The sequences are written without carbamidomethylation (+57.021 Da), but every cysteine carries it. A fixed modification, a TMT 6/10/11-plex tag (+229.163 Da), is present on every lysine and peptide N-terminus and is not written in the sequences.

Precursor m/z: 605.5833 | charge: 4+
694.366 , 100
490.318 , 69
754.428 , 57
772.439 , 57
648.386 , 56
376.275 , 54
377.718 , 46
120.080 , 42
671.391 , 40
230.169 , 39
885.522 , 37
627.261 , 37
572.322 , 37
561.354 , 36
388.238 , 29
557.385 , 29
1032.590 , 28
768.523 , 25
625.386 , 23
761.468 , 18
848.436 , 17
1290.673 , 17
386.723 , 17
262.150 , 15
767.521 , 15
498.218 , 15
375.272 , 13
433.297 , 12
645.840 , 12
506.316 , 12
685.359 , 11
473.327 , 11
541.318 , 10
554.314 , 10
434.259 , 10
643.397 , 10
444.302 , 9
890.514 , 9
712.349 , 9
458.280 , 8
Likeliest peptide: SAPSVTLFPPSSEELSANK
Probability: 0.99
PTMs: only the fixed ones
Chemical formula: C102[13C]8H177N23[15N]2O35
Intensity explained: 74%
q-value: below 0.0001
Order not fixed by the main ion series: S1-A2, P3-S4, P10-E13
Assignments:
  120.080 imm(F)
  230.169 intact tag
  376.275 y1
  388.238 b2
  490.318 y2
  498.218 int. PPSSE
  554.314 b4-18
  561.354 y3
  572.322 b4
  627.261 int. PPSSEE
  643.397 a5
  645.840 y10^2
  648.386 y4
  671.391 b5
  685.359 y11-18^2
  694.366 y11^2
  754.428 b6-18
  761.468 y5
  772.439 b6
  885.522 b7
  890.514 y6
  1032.590 b8
  1290.673 y10

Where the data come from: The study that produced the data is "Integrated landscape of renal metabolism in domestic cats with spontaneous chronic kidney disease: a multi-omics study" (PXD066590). Sample species: Felis catus. Experimental condition: material: kidney cortex. Digestion of the proteins employed trypsin. For these measurements the instrument was Orbitrap Fusion Lumos.